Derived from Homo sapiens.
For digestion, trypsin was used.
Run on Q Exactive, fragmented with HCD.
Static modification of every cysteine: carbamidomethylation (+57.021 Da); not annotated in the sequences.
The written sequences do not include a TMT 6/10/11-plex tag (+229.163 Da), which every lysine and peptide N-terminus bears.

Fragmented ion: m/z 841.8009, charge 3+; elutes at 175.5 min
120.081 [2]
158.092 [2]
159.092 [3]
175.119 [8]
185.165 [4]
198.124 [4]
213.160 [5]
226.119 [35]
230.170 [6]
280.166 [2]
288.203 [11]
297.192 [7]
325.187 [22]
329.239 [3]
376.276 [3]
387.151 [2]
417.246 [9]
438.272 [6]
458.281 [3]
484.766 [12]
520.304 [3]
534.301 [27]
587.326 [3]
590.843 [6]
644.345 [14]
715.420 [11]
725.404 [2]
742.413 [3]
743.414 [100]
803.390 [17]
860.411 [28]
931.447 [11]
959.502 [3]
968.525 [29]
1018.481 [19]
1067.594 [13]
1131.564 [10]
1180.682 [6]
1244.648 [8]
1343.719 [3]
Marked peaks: y1 175.12, y2 288.20, y3 417.25, y7 803.39, y8 860.41, y9 931.45, y10 1018.48, y11 1131.56, y12 1244.65, y13 1343.72, b1 329.24, b2 458.28, b3 587.33, b4 644.35, b5 743.41, b7 968.53, b8 1067.59, b9 1180.68, y1-17 158.09, b5-18 725.40, a5 715.42, int VL-28 185.17, int PQ-28 198.12, int VL 213.16, int PQ 226.12, int VPQ 325.19, int PSSD 387.15, int PQVL 438.27, tag ion 230.17
Suggested sequence: VEEGVPQVLVLISAGPSSDEIR
Assignment confidence: near certain, 99%
Next best: none found
PTMs: only the fixed ones | Monoisotopic mass: 2522.3795 Da | Intensity explained: 85% | Bonds covered: 17 of 21 | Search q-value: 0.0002 | From protein: Collagen alpha-3(VI) chain (COL6A3, P12111) | Position in protein: 342-363 | Taxon: Homo sapiens